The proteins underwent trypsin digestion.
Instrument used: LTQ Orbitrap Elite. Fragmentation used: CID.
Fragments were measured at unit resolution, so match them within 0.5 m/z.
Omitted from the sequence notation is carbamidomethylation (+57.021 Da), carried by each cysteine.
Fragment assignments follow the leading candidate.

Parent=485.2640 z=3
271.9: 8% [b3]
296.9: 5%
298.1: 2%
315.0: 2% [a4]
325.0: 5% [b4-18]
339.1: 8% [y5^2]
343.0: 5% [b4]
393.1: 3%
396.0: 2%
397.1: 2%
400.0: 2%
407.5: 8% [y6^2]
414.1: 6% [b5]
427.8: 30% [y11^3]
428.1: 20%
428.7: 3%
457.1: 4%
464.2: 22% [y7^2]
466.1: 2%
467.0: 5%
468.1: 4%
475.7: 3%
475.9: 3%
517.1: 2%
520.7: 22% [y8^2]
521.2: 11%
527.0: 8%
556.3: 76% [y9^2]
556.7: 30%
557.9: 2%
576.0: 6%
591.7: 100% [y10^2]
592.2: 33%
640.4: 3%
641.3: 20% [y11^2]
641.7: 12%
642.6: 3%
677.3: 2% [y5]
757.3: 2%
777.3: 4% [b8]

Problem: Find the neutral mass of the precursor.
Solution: The value is 1452.770 Da, the product of (m/z − 1.00728) and 3.

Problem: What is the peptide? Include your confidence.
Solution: GDVAALLHPELYR
Confidence: very strong, 99%

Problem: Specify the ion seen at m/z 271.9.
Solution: What appears at m/z 271.9 is b3, namely the first 3 residues (GDV), charge 1+.

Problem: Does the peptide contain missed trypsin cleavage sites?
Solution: Missed cleavages: none.

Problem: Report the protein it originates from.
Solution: NAD(P)-binding protein (EHI47_31770, A0A444HM31, Rhizobium leguminosarum), residues 350 to 362; it is shared, with other genes numbering 2.

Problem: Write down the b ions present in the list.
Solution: b3, b4, b5 and b8.